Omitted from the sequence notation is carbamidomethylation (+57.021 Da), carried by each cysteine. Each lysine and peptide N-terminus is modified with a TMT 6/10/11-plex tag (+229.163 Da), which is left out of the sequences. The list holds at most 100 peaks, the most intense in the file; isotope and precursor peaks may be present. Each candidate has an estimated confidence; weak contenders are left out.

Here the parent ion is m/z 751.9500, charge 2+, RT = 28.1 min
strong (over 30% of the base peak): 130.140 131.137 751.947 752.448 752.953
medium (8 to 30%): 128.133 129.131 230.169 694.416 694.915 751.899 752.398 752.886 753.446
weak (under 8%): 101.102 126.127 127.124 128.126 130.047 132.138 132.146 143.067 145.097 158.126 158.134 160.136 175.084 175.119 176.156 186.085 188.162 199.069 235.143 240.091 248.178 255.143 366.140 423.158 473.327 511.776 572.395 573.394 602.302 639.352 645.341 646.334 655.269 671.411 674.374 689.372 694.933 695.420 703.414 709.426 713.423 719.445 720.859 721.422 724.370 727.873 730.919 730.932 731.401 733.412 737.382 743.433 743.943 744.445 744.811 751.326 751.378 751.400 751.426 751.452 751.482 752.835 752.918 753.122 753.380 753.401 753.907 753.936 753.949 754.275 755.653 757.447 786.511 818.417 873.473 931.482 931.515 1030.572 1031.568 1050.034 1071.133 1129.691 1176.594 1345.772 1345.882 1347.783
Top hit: GSGGGTATLVKP, probability 99%
Theoretical neutral mass: 1501.8870 Da; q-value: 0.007; Order not fixed by the main ion series: G1-T6, A7-T8
Fragment annotation: 473.327 -> y2 | 572.395 -> y3 | 646.334 -> b6 | 818.417 -> b8 | 1030.572 -> b10 | 694.416 -> b11^2 | 743.433 -> prec-NH3^2 | 751.947 -> prec^2 | 230.169 -> cleaved tag | 126.127 -> tag reporter | 127.124 -> tag reporter | 128.126 -> tag reporter | 128.133 -> tag reporter | 129.131 -> tag reporter | 130.140 -> tag reporter | 131.137 -> tag reporter | 694.915 -> b11^2 13C | 695.420 -> b11^2 13C2 | 752.448 -> prec^2 13C | 1031.568 -> b10 13C

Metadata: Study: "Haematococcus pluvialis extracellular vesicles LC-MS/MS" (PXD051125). The sample: organism: Haematococcus pluvialis; material: extracellular vesicles from culture medium; treatment: high light (350 µmol/m2/s) and sodium acetate (45 mM) stress; extract: exosome protein extraction kit, tryptic peptides; method: TMT labelling, HPLC fractionation, LC-MS/MS. Proteins were subjected to digestion with trypsin.